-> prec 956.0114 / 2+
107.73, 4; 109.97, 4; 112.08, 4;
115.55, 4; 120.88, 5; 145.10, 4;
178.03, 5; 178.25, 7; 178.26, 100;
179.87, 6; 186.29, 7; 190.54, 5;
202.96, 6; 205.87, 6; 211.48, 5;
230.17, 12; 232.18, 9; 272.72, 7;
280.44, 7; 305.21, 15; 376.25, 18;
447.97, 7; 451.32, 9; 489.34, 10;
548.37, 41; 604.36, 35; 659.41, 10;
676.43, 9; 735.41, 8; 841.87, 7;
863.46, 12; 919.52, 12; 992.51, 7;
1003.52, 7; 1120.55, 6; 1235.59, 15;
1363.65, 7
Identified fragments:
ion	m/z
y1	451.32
y2	548.37
y3	676.43
y6	919.52
b1	376.25
b2	489.34
b3	604.36
b4	735.41
b5	863.46
b6	992.51
b8	1120.55
b9	1235.59
b10	1363.65
y3-17	659.41
tag ion	305.21
Suggested sequence: [TMTpro]-ALDMQEGADQPK[TMTpro], 99%
Modified residues: a TMTpro tag on the N-terminus and a TMTpro tag on K12 | Elemental formula: C69[13C]14H137N17[15N]4O27S | Calculated monoisotopic mass: 1910.0065 Da | Mass error: +0.9 ppm | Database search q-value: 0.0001 | Organism: Mus musculus | Observed mass: 1910.008 Da

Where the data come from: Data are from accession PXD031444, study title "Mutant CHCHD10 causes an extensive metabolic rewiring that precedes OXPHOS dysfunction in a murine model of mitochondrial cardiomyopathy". Sampled organism(s): Mus musculus. Conditions of this sample: material: heart. Digestion was done with trypsin. Tandem mass spectra were obtained on Orbitrap Fusion Lumos by means of HCD fragmentation.